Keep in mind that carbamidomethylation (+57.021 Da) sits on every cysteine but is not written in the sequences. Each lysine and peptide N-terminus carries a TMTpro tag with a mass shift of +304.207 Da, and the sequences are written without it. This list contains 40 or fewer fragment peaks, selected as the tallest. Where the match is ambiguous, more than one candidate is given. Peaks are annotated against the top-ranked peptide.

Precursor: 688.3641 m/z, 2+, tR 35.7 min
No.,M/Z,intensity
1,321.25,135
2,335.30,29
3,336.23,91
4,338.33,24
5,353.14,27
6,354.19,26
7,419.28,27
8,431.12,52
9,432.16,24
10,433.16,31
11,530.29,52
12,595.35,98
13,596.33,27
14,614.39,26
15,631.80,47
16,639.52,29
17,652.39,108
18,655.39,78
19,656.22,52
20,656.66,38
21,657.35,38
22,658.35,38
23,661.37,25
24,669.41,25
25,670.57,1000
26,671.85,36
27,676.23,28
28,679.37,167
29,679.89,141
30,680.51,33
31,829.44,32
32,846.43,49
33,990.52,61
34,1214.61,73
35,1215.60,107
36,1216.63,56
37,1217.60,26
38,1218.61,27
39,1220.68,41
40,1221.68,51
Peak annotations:
b1 +N 419.28
b5 846.43
b7 +GS 990.52
y7-H2O++ 321.25
parent-H2O++ 679.37
Leading candidate: NQGIEGSPGGR 90%
Modified residues: only the fixed ones | Theoretical neutral mass: 1374.7176 Da | Error: -2.9 ppm | Matched intensity: 14% | Bonds covered: 3 of 10 | From protein: Coiled-coil domain-containing protein 9B (CCDC9B, Q6ZUT6) | Organism: Homo sapiens | Measured neutral mass: 1374.714 Da | Order not fixed by the main ion series: Q2-E5, G6-S7, P8-R11

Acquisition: The material is from Homo sapiens. The study examines changes in RNA-binding proteins in malignant pleural mesothelioma using orthogonal organic phase separation (OOPS). Interfaces (RNA-bound proteins) and inputs (total proteome) of three patient-derived mesothelioma cell lines and healthy primary control cells grown under standard conditions were TMT-multiplexed and analysed, with each deposited result covering all cell lines. Recorded for this sample: material: cultured cells; extract: OOPS interface (RNA-bound proteins); mixed conditions: mesothelioma patient-derived cell lines 7T, 8T, 13T and healthy primary control cells. Peptides were produced with trypsin as the protease. Acquisition: CID on Orbitrap Fusion Lumos. The fragment scans are low resolution (about ±0.5 m/z).